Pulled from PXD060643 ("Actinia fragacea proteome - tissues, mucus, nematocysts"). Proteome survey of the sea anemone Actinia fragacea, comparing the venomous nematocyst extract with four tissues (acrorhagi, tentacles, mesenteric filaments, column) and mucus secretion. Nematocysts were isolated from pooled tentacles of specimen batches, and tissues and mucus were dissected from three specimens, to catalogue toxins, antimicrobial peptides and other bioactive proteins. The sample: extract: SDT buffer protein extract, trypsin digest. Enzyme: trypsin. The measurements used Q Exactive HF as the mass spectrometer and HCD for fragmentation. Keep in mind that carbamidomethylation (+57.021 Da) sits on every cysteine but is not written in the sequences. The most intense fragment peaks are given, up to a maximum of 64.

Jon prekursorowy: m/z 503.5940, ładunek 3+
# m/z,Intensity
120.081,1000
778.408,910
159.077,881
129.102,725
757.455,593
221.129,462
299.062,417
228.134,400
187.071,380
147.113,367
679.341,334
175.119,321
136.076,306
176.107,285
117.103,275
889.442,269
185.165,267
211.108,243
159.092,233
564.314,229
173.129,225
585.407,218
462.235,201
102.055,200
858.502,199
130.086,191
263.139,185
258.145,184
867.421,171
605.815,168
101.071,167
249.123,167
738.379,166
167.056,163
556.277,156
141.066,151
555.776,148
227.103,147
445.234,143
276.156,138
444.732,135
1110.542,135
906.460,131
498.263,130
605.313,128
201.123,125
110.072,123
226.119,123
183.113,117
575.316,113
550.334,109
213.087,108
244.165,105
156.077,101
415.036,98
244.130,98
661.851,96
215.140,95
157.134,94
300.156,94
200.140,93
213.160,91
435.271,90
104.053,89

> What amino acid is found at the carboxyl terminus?
Lysine, K.

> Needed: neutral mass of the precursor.
A neutral mass of 1507.760 Da follows from (m/z − 1.00728) × 3.

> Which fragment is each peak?
y(1) +K	147.113
y(2) +E	276.156
y(3) +W	462.235
y(4) +L	575.316
y(5) +Y	738.379
y(6) +E	867.421
y(7)²⁺ +K	498.263
y(8) +D	1110.542
y(8)²⁺	555.776
y(9)²⁺ +V	605.313
y(10)²⁺ +L	661.851
b(2) +DA	187.071
b(3) +L	300.156
y(1)-H2O	129.102
y(1)-NH3	130.086
y(2)-H2O	258.145
a(2)	159.077
immonium E	102.055
immonium Y	136.076
immonium W	159.092
y(8)²⁺ iso1	556.277
y(9)²⁺ iso1	605.815

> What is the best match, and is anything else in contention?
1. DALVDKEYLWEK	high, 99%

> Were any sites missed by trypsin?
1: after K6.

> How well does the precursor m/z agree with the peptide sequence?
The calculated value is m/z 503.5926, and the resulting error is +2.9 ppm.